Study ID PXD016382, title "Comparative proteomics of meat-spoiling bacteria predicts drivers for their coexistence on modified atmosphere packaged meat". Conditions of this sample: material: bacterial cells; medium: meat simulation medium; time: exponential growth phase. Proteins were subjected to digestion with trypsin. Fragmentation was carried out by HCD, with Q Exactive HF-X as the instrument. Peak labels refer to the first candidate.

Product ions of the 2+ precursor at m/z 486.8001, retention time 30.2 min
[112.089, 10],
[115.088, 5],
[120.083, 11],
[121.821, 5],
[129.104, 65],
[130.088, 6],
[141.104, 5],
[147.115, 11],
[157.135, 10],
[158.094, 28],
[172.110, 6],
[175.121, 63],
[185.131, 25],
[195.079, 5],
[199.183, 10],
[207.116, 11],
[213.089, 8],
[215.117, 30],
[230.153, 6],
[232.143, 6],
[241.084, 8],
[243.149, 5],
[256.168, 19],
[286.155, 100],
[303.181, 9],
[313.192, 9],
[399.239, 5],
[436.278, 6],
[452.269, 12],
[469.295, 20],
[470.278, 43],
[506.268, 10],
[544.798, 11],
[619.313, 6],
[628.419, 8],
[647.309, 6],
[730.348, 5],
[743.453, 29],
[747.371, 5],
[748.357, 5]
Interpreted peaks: immonium R-NH3 at 112.089, y1-NH3 at 158.094, y1 at 175.121, b2 at 230.153, y7^2+ at 436.278, y5 at 628.419, y6 at 743.453
Putative IDs:
1. TKDQIVIR | 98%
PTMs: none; Calculated mass: 971.5764 Da; Error: +9.5 ppm; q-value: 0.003; Species: Leuconostoc gelidum; Precursor neutral mass: 971.586 Da; Order not shown by the fragments: Q4-I7